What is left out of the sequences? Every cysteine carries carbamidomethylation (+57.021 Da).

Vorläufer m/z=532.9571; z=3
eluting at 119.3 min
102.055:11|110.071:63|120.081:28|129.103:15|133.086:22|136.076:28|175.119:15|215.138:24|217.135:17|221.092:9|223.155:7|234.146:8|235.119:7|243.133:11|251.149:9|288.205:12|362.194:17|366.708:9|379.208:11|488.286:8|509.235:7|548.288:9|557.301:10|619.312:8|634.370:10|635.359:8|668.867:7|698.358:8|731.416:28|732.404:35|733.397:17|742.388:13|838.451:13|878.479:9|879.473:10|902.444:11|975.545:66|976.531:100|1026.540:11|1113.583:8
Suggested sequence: IEELHPFPFAQLR (99%)
Mods: none | Molecular formula: C76H113N19O19 | Explained intensity: 49% | Cleavages seen: 8 of 12 | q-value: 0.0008 | Protein: 2-oxoglutarate dehydrogenase, mitochondrial (KGD1, A6ZVF1)
Ion assignments: 975.545 = y8, 110.071 = imm. H, 120.081 = imm. F, 731.416 = y6, 215.138 = a2, 733.397 = y12-H2O 2+, 175.119 = y1, 742.388 = y12 2+, 288.205 = y2, 243.133 = b2, 102.055 = imm. E, 634.370 = y5, 251.149 = internal-LH, 878.479 = y7, 548.288 = y9-NH3 2+, 235.119 = internal-HP, 668.867 = y11-H2O 2+, 509.235 = internal-EELH, 223.155 = internal-LH-CO

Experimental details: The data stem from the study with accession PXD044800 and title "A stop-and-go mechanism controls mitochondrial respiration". Sample origin: Saccharomyces cerevisiae. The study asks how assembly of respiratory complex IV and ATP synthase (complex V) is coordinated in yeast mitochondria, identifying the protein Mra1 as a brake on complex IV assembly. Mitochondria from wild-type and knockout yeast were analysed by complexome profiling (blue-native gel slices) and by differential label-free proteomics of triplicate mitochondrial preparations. Conditions of this sample: material: mitochondria. enzyme=trypsin. Spectrometer: Orbitrap Exploris 480.